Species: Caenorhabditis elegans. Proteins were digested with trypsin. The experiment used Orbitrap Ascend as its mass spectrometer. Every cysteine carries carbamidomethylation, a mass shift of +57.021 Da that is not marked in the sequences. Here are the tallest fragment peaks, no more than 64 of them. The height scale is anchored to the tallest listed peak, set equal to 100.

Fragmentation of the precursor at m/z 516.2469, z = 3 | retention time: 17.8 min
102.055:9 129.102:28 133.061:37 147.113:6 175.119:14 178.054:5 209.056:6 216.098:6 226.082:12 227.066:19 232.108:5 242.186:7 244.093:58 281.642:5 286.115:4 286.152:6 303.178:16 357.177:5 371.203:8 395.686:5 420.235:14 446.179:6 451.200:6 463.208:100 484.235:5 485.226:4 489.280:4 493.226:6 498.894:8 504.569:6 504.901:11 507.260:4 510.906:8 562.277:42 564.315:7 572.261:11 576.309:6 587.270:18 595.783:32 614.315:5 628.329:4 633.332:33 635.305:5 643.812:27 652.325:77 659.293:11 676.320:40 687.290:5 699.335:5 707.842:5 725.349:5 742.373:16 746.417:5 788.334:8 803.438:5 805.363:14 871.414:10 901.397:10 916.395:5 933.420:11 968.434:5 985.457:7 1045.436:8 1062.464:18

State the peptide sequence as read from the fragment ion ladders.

The precursor's neutral mass is 1545.719 Da, given m/z 516.2469 and charge 3+.

Stepping through the y ions from the C-terminus, beginning from water plus a proton (19.018):
y1 175.119: +156.101 = R
y2 303.178: +128.059 = Q
y3 463.208: +160.030 = C(+57.02)
y4 562.277: +99.069 = V
y5 676.320: +114.043 = N
y6 805.363: +129.043 = E
y7 933.420: +128.057 = Q
y8 1062.464: +129.044 = E
Last y ion to whole peptide (MH+): 484.26 = a stretch of undetermined residues

In the b series, reading runs from the N-terminus and begins at a proton (1.007):
b2 244.093: +243.086 = perhaps D + Q, or E + N, or G + W (order unknown)
b3 357.177: +113.084 = L/I
b5 614.315: +257.138 = perhaps E + K, or R + T (order unknown)
b6 742.373: +128.058 = Q
b7 871.414: +129.041 = E
b8 985.457: +114.043 = N

Joining the ladders at b 357.177 and y 1062.464: 128.09 = K

The steps fix [243.086]LKEQENVCQR, where a mass stands for residues that they leave open. Read L as L or I.

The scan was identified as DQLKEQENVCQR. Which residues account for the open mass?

Gap 243.086 -> DQ (243.086)
Calculated mass 1545.721 Da; observed 1545.719 Da.

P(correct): 0.99
Fragment annotation:
  102.055 immonium E
  175.119 y1
  216.098 a2
  226.082 b2-18
  227.066 b2-17
  232.108 y3^2
  242.186 internal-LK
  244.093 b2
  281.642 y4^2
  286.152 y2-17
  303.178 y2
  357.177 b3
  446.179 y3-17
  463.208 y3
  562.277 y4
  587.270 y9-17^2
  595.783 y9^2
  614.315 b5
  643.812 y10-17^2
  652.325 y10^2
  659.293 y5-17
  676.320 y5
  707.842 y11-17^2
  725.349 b6-17
  742.373 b6
  788.334 y6-17
  805.363 y6
  871.414 b7
  916.395 y7-17
  933.420 y7
  968.434 b8-17
  985.457 b8
  1045.436 y8-17
  1062.464 y8